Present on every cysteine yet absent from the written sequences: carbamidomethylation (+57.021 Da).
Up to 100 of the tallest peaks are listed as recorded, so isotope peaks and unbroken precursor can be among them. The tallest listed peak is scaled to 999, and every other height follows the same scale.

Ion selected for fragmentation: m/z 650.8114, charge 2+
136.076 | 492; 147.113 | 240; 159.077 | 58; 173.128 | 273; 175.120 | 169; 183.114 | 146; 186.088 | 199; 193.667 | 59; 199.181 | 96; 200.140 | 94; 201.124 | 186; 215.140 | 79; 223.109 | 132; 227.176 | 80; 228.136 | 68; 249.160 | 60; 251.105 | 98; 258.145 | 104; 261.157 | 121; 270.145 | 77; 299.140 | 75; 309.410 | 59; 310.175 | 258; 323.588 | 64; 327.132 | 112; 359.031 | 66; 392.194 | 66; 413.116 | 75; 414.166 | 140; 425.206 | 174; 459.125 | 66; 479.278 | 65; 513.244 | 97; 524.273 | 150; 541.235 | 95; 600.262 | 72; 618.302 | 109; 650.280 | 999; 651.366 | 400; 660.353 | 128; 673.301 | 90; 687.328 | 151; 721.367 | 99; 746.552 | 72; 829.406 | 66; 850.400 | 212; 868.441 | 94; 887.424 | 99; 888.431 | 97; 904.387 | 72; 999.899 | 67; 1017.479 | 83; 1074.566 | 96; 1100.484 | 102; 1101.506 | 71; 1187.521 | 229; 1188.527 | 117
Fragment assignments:
* 136.08 = immonium Y
* 173.13 = a2
* 310.18 = y2
* 147.11 = y1
* 1187.52 = y9
* 850.40 = y6
* 201.12 = b2
* 425.21 = y3
* 687.33 = y5
* 524.27 = y4
* 183.11 = b2-H2O
* 414.17 = internal SYY
* 223.11 = internal SY-CO
* 1188.53 = y9 isotope
* 327.13 = internal YY
* 1100.48 = y8
* 251.11 = internal SY
* 270.15 = b3-H2O
* 299.14 = internal YY-CO
Rank 1: ISSYYYVDYK
Confidence: near certain, 99%
Modified residues: none
Chemical formula: C63H85N11O19
Monoisotopic mass: 1299.6023 Da
Precursor error: +4.6 ppm
Cleavages seen: 8 of 9
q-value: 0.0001
Order not fixed by the main ion series: S3-Y4

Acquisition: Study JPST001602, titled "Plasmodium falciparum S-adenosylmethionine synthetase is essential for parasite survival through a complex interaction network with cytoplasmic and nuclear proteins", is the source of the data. The digestion used trypsin. Fragmentation used: HCD.